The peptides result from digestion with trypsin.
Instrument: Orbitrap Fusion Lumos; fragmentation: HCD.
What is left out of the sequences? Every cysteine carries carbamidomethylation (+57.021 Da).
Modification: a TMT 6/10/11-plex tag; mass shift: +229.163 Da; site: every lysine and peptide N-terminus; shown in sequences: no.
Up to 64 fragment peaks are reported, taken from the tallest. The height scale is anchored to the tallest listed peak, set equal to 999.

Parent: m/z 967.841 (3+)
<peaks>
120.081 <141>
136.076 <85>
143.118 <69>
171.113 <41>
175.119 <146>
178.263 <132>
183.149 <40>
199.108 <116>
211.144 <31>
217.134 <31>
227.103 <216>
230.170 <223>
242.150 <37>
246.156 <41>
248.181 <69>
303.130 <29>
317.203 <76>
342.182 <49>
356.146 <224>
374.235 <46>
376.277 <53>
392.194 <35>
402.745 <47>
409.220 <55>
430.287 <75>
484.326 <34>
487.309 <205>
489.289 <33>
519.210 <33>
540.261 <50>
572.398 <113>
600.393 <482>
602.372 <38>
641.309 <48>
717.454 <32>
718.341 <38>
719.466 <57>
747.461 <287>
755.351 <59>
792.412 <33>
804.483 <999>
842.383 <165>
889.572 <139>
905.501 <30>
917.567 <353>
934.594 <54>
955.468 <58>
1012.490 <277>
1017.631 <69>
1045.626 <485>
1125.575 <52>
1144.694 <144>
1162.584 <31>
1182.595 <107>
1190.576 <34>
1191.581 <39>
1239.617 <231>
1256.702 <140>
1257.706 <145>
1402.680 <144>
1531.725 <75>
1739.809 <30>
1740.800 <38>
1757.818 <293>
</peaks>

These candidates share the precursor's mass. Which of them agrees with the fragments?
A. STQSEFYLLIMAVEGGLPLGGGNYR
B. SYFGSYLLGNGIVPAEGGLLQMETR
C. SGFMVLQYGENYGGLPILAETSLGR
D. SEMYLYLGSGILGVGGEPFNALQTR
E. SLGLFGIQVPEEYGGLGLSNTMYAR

Best fit: E

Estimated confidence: 0.99
Fragment matches: 175.119 y1 | 246.156 y2 | 409.220 y3 | 540.261 y4 | 641.309 y5 | 755.351 y6 | 842.383 y7 | 955.468 y8 | 1012.490 y9 | 1125.575 y10 | 1182.595 y11 | 1239.617 y12 | 1402.680 y13 | 1531.725 y14 | 1757.818 y16 | 317.203 b1 | 430.287 b2 | 487.309 b3 | 600.393 b4 | 747.461 b5 | 804.483 b6 | 917.567 b7 | 1045.626 b8 | 1144.694 b9 | 392.194 y3-NH3 | 1739.809 y16-H2O | 1740.800 y16-NH3 | 572.398 a4 | 719.466 a5 | 889.572 a7 | 1017.631 a8 | 143.118 int(LG-CO) | 171.113 int(LG) | 199.108 int(PE-CO) | 227.103 int(PE) | 242.150 int(IQ) | 303.130 int(SNT) | 356.146 int(PEE) | 519.210 int(PEEY) | 120.081 immonium F | 136.076 immonium Y | 230.170 cleaved tag